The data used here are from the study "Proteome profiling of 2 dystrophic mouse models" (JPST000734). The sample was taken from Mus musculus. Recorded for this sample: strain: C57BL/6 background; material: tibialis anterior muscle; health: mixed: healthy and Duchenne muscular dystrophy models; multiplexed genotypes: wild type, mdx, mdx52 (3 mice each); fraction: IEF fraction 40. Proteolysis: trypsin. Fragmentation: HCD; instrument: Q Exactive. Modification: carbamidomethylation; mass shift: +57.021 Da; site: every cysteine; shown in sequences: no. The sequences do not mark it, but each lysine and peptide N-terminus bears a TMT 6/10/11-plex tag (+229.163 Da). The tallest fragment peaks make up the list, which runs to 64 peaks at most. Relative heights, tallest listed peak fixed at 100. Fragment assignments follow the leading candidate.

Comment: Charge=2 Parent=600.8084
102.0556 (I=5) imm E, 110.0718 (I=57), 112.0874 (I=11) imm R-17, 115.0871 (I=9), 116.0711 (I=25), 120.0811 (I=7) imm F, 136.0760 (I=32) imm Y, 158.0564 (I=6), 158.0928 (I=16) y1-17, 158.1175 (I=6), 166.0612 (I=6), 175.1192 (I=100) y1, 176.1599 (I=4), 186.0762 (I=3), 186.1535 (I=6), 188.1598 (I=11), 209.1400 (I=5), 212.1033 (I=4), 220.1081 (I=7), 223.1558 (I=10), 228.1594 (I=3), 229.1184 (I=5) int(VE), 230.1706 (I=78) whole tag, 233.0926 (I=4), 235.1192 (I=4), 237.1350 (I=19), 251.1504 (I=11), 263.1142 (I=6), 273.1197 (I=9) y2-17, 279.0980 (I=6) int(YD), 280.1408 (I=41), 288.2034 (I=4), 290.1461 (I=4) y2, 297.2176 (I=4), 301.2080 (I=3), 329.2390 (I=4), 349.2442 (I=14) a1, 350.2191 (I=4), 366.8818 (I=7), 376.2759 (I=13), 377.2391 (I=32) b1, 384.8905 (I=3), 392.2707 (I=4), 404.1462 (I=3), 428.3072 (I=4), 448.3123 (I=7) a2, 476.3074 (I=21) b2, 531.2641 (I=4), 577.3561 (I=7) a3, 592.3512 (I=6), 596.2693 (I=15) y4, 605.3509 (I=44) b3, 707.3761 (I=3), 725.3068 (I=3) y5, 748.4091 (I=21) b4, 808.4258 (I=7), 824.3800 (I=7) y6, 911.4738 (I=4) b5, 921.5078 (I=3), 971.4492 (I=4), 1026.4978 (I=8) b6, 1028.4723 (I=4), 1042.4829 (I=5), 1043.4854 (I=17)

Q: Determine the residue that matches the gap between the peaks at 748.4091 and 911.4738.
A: The spacing comes out at 163.0647. That corresponds to tyrosine (Y), residue mass 163.0633.

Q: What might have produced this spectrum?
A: FVEE(me)YDR
Estimated confidence: fairly high, 90%

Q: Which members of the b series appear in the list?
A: b1, b2, b3, b4, b5 and b6.

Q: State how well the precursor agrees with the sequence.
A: Calc. m/z 600.8085, error -0.2 ppm.

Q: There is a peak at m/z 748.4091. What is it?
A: At m/z 748.4091: b4, corresponding to the first 4 residues (FVEE), charge 1+.

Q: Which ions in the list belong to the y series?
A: y1, y2, y4, y5 and y6.